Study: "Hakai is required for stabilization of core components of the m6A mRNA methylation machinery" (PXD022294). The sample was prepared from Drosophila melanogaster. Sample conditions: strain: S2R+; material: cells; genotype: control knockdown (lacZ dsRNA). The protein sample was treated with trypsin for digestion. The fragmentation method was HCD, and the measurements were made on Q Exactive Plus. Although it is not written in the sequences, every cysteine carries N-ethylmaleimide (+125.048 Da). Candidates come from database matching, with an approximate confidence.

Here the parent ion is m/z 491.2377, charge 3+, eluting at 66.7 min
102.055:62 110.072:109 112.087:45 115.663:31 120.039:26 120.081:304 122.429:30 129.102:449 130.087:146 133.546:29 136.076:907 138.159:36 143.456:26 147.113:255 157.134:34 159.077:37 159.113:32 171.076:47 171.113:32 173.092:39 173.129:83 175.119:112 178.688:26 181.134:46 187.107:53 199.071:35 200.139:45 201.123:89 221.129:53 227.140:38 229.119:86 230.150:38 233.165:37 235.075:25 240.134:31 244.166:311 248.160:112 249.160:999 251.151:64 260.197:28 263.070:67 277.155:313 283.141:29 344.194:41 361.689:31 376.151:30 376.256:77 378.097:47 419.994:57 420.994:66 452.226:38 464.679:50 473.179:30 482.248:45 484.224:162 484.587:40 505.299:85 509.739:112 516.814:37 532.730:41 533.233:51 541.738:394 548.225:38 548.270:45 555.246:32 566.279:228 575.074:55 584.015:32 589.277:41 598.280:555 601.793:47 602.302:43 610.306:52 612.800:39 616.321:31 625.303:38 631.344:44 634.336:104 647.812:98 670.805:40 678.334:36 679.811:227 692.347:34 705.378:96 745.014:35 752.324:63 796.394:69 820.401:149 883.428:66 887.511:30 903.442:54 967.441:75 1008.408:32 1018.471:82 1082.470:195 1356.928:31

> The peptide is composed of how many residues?
It contains 12 residues.

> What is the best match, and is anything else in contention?
1) LYIDM(+15.99)DAEEKTK - secure, 99%

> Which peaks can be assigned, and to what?
102.055 is immonium E, 129.102 is y1-H2O, 130.087 is y1-NH3, 136.076 is immonium Y, 147.113 is y1, 201.123 is int. ID-CO, 229.119 is int. ID, 230.150 is y2-H2O, 235.075 is int. DM(+15.99)-CO, 248.160 is y2, 249.160 is a2, 263.070 is int. DM(+15.99), 277.155 is b2, 376.151 is int. IDM(+15.99), 376.256 is y3, 378.097 is int. DM(+15.99)D, 452.226 is y8-CH4SO²⁺, 484.224 is y8²⁺, 505.299 is y4, 509.739 is y9-CH4SO²⁺, 532.730 is y9-H2O²⁺, 533.233 is y9-H2O²⁺+i, 541.738 is y9²⁺, 566.279 is y10-CH4SO²⁺, 589.277 is y10-H2O²⁺, 598.280 is y10²⁺, 634.336 is y5, 647.812 is y11-CH4SO²⁺, 670.805 is y11-H2O²⁺, 679.811 is y11²⁺, 705.378 is y6, 820.401 is y7, 903.442 is y8-CH4SO, 967.441 is y8, 1018.471 is y9-CH4SO, 1082.470 is y9

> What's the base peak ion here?
Ion a2 is the peak at m/z 249.160: the first 2 residues (LY), charge 1+, minus CO.